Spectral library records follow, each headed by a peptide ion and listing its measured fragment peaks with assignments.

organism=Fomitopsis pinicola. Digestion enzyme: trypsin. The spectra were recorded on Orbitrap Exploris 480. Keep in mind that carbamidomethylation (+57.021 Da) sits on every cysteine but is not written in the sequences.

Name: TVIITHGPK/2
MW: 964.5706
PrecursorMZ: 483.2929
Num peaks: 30
129.102 18 y1-H2O
136.075 3
158.964 3
171.147 4
173.128 100 a2
175.119 4
189.090 3
199.181 7
201.123 37 b2
208.958 3
214.984 3
226.550 39
274.971 6
292.981 9
301.187 12 y3
314.210 5 b3
369.965 8
383.234 9 y7++
438.245 11 y4
522.305 5
539.292 23 y5
547.323 4
634.380 3
652.378 28 y6
705.390 5
765.459 55 y7
766.473 24
767.451 4
837.399 6
865.532 4
How sure: very high

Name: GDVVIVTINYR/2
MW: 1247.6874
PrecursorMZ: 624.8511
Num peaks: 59
120.081 14
129.102 21
130.065 11
130.086 15
132.081 16
133.043 12
136.076 44 imm Y
147.113 28
159.091 47
170.060 25
175.120 9 y1
185.165 9
187.086 9
197.128 9
199.181 51
200.143 23
207.113 22
214.155 8
225.123 7
226.557 100
227.177 11
235.108 12
242.149 10
244.057 6
246.186 9
248.070 18
249.591 7
255.149 27
272.123 44 b3
272.177 35
300.172 13
343.198 9 a4
355.234 8
371.193 11 b4
393.249 11
395.249 11
463.244 10
501.789 20
576.333 8
618.766 8
627.277 13
666.360 29 y5
670.794 15
671.294 16
706.366 9
765.426 48 y6
778.432 19
865.409 30
878.514 42 y7
891.515 14
892.518 22
977.564 16 y8
980.429 30
1003.544 15
1020.567 24
1021.585 8
1093.508 19
1172.147 10
1253.529 9
How sure: very high

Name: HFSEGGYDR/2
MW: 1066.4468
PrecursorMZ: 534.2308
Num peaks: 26
120.081 7 imm F
129.103 10
136.076 10 imm Y
138.067 9
158.093 5 y1-NH3
175.119 42 y1
185.941 7
212.119 9
221.990 5
226.530 13
226.561 45
257.140 73 a2
285.135 58 b2
324.147 7
333.869 15
388.903 5
431.018 5
458.347 4
501.212 5 b4
516.276 7
525.237 6
567.252 24 y5
696.294 10 y6
783.329 100 y7
930.394 76 y8
932.416 5
How sure: very high